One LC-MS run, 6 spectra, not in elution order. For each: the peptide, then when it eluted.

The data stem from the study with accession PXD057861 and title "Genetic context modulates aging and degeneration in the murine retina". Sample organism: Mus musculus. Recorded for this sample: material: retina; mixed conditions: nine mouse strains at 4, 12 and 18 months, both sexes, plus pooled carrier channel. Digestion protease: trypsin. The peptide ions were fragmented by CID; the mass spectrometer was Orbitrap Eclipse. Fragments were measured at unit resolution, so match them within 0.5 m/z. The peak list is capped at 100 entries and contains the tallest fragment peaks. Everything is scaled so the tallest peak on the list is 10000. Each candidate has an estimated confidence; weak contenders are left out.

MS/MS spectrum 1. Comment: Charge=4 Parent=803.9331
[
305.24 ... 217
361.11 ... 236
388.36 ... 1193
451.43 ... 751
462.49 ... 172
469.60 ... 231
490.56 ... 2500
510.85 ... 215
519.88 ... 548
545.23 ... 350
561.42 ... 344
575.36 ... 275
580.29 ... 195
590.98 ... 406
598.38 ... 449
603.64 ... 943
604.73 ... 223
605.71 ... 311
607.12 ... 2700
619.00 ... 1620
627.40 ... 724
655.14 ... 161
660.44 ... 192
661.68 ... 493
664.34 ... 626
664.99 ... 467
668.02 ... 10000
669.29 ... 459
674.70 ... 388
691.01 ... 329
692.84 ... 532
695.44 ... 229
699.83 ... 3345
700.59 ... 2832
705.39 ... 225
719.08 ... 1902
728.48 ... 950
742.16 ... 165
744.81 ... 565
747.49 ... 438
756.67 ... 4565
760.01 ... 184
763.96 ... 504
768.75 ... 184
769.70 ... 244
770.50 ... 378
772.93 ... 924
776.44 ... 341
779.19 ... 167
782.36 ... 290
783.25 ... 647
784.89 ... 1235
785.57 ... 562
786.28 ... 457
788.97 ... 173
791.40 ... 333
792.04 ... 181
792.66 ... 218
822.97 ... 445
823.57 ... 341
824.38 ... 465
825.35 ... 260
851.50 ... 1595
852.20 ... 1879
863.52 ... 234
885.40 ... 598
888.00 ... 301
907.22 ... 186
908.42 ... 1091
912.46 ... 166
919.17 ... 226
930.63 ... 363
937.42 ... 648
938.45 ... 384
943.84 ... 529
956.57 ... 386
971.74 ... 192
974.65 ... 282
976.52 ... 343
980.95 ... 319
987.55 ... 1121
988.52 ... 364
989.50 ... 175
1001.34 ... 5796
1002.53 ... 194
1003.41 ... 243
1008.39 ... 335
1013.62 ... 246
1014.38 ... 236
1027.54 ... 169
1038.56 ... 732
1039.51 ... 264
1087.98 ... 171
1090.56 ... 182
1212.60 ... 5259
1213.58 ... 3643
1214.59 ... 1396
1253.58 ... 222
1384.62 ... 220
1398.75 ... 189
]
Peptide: [TMTpro]-GDAFELTC[Carbamidomethyl]EAIGK[TMTpro]PQPVMVTWVR, near certain
Peaks accounted for:
1001.34	b13++
1212.60	y10
756.67	b11++
1213.58	y10 isotope
699.83	b10++
607.12	y10++
851.50	y12++
784.89	b12++
987.55	y8
908.42	y13++
1038.56	b7
937.42	b6
824.38	b5
822.97	y11++
938.45	b6 isotope
988.52	y8 isotope
561.42	y4
791.40	y6
1039.51	b7 isotope
825.35	b5 isotope
695.44	b4
RT: 115.8 min

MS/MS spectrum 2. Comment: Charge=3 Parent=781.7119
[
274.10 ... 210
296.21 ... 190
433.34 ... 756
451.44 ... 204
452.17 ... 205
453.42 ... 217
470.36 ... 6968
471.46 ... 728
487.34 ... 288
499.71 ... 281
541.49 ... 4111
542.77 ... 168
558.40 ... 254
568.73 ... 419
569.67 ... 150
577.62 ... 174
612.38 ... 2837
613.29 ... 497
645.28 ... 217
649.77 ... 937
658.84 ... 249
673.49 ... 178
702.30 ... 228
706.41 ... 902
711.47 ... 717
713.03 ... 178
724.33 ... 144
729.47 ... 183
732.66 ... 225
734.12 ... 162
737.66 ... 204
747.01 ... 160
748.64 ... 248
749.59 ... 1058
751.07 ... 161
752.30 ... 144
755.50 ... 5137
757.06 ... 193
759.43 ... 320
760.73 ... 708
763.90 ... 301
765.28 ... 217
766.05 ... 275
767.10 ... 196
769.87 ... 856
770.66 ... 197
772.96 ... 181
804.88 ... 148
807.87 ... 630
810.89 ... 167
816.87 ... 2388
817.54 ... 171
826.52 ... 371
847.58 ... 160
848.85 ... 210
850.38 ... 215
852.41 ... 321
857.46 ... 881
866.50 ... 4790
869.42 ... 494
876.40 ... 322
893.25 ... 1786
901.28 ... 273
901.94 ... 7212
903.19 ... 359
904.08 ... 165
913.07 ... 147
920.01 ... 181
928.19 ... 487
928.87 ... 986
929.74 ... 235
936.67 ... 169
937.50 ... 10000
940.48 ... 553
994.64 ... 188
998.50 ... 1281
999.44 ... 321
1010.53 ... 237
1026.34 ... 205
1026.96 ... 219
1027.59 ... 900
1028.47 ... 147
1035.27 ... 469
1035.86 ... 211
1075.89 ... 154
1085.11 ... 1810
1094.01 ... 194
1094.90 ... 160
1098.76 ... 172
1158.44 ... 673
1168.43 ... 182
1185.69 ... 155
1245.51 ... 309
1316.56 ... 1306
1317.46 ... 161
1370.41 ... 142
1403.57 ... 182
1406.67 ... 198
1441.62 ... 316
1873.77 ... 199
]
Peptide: [TMTpro]-QSGEYEC[Carbamidomethyl]SASNDVAAPVVR, near certain
Peaks accounted for:
937.50	b15++
901.94	b14++
470.36	y4
866.50	b13++
541.49	y5
612.38	y6
816.87	b12++
1085.11	b18++
893.25	b14-H2O++
1316.56	b9
998.50	b6
928.87	b15-H2O++ or b15-NH3++
649.77	b9-H2O++
706.41	b4
1027.59	y10
857.46	b13-H2O++
433.34	b1
471.46	y4 isotope
711.47	y7
1158.44	b7
807.87	b12-H2O++
940.48	y9
613.29	y6 isotope
869.42	b5
826.52	y8
852.41	b5-NH3
999.44	b6 isotope
759.43	b11++
1245.51	b8
658.84	b9++
1010.53	y10-NH3
702.30	b10++
274.10	y2
1317.46	b9 isotope
1185.69	y12
1028.47	y10 isotope
RT: 58.5 min

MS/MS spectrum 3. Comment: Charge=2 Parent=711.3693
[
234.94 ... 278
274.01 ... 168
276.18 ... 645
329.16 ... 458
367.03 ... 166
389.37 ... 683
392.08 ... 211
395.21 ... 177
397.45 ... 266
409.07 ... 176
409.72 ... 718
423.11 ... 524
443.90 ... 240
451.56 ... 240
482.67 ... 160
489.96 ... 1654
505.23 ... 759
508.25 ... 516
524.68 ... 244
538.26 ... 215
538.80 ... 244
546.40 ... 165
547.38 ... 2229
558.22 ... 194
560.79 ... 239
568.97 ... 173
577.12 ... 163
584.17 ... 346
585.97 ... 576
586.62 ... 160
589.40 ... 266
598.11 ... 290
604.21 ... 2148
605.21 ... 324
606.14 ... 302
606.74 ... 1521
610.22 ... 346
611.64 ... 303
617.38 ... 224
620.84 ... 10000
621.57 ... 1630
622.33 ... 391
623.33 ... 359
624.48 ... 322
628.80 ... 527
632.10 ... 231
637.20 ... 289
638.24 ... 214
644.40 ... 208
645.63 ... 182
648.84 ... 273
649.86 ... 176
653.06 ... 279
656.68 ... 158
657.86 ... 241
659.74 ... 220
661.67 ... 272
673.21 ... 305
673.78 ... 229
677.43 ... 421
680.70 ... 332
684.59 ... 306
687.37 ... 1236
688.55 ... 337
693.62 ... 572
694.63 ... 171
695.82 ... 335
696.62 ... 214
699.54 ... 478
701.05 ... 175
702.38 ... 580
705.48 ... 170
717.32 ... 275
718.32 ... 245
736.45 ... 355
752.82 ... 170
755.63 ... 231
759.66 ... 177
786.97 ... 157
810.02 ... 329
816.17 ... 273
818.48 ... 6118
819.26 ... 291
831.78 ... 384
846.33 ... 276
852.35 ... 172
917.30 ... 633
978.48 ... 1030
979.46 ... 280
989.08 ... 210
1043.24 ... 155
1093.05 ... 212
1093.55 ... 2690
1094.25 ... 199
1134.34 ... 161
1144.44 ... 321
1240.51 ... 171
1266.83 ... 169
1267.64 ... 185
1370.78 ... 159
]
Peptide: [TMTpro]-SITVIC[Carbamidomethyl]DFY, near certain
Peaks accounted for:
818.48	b5
1093.55	b7
604.21	y4
687.37	b4-H2O
978.48	b6
505.23	b2
917.30	y7
329.16	y2
677.43	a4
688.55	b4-H2O isotope
605.21	y4 isotope
979.46	b6 isotope
717.32	y5
RT: 122.1 min

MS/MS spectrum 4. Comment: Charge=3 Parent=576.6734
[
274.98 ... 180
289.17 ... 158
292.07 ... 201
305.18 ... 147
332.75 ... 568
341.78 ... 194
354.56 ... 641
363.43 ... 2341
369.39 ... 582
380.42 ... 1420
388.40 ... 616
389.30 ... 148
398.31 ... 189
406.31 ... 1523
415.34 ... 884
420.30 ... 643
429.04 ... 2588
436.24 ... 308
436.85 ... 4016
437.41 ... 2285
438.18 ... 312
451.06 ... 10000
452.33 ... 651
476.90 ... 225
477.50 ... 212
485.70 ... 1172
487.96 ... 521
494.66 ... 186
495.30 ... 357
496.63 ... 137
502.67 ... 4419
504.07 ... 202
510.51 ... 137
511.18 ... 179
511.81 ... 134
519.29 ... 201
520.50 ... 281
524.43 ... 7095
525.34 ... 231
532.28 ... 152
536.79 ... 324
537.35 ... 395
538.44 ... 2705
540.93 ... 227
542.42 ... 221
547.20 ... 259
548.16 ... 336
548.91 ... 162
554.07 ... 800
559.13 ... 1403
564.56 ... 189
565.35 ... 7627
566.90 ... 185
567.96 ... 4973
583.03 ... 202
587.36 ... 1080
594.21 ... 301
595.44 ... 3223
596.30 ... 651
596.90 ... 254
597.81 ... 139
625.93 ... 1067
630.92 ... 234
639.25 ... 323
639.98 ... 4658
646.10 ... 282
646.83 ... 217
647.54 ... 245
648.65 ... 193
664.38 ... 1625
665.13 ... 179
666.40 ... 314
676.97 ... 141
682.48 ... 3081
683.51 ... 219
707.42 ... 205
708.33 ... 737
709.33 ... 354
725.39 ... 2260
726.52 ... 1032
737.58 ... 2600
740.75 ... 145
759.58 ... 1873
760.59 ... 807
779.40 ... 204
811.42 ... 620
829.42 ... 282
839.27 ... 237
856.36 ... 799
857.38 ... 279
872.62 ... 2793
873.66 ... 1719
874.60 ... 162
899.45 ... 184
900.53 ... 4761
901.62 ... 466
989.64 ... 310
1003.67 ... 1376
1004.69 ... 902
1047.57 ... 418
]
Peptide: [TMTpro]-LEVLLMC[Carbamidomethyl]NK[TMTpro], near certain
Peaks accounted for:
565.35	y2
502.67	b6++
436.85	b5++
872.62	b5
429.04	y4++
363.43	y3++
725.39	y3
759.58	b4
873.66	b5 isotope
380.42	b4++
1003.67	b6
485.70	y5++
726.52	y3 isotope
1004.69	b6 isotope
760.59	b4 isotope
856.36	y4
708.33	y3-NH3
709.33	y3-NH3 isotope
857.38	y4 isotope
707.42	y3-H2O
RT: 110.0 min

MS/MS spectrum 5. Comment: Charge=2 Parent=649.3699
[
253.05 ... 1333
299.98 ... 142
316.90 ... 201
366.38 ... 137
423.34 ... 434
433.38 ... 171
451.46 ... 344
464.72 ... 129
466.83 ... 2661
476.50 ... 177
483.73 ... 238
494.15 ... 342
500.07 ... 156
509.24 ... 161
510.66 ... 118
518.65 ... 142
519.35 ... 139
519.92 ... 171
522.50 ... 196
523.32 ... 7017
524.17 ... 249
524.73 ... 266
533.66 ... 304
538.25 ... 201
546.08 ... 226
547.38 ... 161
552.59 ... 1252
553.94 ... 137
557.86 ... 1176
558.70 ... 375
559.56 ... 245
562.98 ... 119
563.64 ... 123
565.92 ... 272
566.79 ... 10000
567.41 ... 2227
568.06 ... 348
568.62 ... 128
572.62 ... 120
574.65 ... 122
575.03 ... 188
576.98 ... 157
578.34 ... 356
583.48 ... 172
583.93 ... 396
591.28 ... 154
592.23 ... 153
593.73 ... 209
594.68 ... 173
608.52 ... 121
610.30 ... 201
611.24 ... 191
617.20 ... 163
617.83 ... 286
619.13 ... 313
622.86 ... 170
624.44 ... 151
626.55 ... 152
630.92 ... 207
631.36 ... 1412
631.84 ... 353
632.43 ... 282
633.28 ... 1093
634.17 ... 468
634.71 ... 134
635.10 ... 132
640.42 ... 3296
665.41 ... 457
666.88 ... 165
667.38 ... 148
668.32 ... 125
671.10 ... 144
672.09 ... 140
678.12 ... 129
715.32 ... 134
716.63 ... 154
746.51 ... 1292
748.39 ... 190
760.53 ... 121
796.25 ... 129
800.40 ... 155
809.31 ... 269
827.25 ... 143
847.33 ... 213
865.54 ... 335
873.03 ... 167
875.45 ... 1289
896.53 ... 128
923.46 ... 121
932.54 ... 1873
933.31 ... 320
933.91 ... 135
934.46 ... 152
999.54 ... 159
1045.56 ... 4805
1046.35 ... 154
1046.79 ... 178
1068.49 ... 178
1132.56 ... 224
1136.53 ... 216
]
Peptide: [TMTpro]-QSILEGLSF, near certain
Peaks accounted for:
1045.56	b7
640.42	parent-H2O++
932.54	b6
253.05	y2
746.51	b4
875.45	b5
633.28	b3
634.17	b3 isotope
665.41	y6
423.34	y4
865.54	y8
1132.56	b8
RT: 129.3 min

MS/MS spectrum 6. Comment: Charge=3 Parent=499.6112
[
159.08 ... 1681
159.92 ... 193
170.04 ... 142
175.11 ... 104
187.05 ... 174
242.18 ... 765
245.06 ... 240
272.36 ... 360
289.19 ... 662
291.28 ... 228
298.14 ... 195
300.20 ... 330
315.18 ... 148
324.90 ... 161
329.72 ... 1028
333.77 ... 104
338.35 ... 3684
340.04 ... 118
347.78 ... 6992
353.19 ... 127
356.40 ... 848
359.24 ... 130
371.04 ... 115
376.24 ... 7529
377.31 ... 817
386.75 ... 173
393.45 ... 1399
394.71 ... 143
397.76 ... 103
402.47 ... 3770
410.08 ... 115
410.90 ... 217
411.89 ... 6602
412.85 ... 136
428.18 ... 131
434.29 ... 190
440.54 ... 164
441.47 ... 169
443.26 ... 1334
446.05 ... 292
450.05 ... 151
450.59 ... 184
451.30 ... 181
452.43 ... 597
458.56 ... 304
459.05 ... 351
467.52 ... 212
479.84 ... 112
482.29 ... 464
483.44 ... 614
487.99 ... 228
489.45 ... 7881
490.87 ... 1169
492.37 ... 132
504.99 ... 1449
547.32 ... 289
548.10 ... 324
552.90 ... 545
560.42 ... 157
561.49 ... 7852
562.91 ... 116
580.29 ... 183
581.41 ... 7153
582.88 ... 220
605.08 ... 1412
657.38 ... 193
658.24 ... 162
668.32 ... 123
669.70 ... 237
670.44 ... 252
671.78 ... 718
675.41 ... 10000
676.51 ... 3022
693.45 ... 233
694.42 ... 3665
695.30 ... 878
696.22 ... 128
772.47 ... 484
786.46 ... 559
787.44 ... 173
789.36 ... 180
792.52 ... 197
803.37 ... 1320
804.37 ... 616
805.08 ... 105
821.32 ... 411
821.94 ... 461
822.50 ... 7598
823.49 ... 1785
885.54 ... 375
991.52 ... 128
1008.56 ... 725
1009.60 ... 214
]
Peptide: [TMTpro]-FEIQWISNR, near certain
Peaks accounted for:
675.41	y5
489.45	y4
561.49	b6++
822.50	b4
376.24	y3
581.41	b2
347.78	b3++
411.89	b4++
402.47	y6++
338.35	y5++
694.42	b3
676.51	y5 isotope
823.49	b4 isotope
159.08	imm(W)
504.99	b5++
605.08	b7++
393.45	y6-H2O++
803.37	y6
695.30	b3 isotope
377.31	y3 isotope
1008.56	b5
289.19	y2
804.37	y6 isotope
452.43	b1
786.46	y6-NH3
1009.60	b5 isotope
787.44	y6-NH3 isotope
RT: 101.4 min